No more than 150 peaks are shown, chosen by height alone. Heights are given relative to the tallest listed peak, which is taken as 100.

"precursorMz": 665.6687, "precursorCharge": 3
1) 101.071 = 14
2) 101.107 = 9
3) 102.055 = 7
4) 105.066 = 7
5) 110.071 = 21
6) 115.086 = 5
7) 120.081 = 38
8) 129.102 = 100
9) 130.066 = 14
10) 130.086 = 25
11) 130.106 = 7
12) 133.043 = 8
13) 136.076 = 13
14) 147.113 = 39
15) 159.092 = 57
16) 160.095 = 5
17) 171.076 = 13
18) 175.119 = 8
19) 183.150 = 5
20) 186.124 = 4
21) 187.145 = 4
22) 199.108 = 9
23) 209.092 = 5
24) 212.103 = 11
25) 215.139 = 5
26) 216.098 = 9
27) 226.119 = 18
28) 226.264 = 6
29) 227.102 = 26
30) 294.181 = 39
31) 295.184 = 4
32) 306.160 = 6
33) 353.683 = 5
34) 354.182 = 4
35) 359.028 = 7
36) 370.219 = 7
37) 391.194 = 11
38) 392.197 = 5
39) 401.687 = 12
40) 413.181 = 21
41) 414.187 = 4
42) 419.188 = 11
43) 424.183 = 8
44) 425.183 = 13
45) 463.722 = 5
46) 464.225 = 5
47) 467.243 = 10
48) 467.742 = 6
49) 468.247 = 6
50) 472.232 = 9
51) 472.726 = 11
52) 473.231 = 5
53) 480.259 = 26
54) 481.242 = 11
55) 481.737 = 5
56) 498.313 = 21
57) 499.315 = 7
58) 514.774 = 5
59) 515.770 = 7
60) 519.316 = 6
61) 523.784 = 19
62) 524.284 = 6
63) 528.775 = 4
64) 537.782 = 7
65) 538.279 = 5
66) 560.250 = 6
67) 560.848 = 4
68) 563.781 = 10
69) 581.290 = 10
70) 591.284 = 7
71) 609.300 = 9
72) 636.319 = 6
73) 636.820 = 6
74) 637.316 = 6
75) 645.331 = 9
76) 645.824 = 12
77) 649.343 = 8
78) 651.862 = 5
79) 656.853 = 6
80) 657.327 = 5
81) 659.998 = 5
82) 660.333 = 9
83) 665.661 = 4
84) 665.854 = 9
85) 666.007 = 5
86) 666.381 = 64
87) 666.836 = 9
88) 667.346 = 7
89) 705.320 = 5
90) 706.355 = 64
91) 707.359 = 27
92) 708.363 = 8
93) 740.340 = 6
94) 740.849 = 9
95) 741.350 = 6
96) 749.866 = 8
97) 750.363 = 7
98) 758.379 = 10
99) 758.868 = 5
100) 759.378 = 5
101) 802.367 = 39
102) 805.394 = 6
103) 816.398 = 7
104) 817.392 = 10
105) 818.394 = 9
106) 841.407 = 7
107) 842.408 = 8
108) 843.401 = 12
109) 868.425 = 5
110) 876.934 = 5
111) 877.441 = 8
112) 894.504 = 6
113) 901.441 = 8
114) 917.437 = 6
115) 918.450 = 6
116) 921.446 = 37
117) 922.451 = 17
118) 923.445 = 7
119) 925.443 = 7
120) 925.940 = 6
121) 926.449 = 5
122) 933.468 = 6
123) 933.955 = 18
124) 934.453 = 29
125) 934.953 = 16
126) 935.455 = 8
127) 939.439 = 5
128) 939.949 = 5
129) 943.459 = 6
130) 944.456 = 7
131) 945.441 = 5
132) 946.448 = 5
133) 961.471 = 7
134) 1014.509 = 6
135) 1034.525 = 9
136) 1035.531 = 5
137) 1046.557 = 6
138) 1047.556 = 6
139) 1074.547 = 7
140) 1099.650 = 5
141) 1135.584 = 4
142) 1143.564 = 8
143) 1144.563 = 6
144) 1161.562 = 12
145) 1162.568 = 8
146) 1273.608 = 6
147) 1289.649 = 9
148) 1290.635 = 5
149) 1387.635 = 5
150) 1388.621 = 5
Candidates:
  KNVRW[Oxidation]C[Carbamidomethyl]TISQPEWFK | 0.75
Observed mass: 1993.984 Da
Matched peaks:
101.071: imm(Q)
101.107: a1
102.055: imm(E)
120.081: imm(F)
129.102: y1-18
130.086: y1-17
130.106: y1-18 13C
133.043: imm(C(cam))
147.113: y1
159.092: imm(W)
160.095: imm(W) 13C
187.145: int TI-28
199.108: int PE-28
209.092: int PE-18
215.139: int TI
216.098: int SQ
226.119: b2-17
227.102: int PE
294.181: y2
295.184: y2 13C
353.683: y5(2+)
354.182: y5(2+) 13C
370.219: int NVR
413.181: int PEW
414.187: int PEW 13C
472.232: b7-18(2+)
472.726: b7-17(2+)
473.231: b7-17(2+) 13C
480.259: y3
481.242: b7(2+)
498.313: b4
499.315: b4 13C
528.775: b8-18(2+)
537.782: b8(2+)
538.279: b8(2+) 13C
560.250: int PEWF
581.290: b9(2+)
591.284: y4-18
609.300: y4
636.319: b10-18(2+)
636.820: b10-17(2+)
637.316: b10-17(2+) 13C
645.331: b10(2+)
659.998: p-17(3+)
660.333: p-17(3+) 13C
706.355: y5
707.359: y5 13C
708.363: y5 13C2
740.340: y11-18(2+)
749.866: b12-17(2+)
750.363: b12-17(2+) 13C
758.379: b12(2+)
816.398: y6-18
817.392: y6-17
818.394: y6-17 13C
842.408: b6-18
843.401: b6-17
868.425: y13-17(2+)
876.934: y13(2+)
877.441: y13(2+) 13C
921.446: y7
922.451: y7 13C
925.443: y14-17(2+)
925.940: y14-17(2+) 13C
926.449: y14-17(2+) 13C2
933.468: a7
933.955: y14(2+)
934.453: y14(2+) 13C
934.953: y14(2+) 13C2
935.455: y14(2+) 13C3
943.459: b7-18
944.456: b7-17
961.471: b7
1034.525: y8
1035.531: y8 13C
1046.557: a8
1047.556: a8 13C
1074.547: b8
1135.584: y9
1143.564: b9-18
1144.563: b9-18 13C
1161.562: b9
1162.568: b9 13C
1289.649: b10

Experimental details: Protease: trypsin. Acquired on Orbitrap Exploris 480.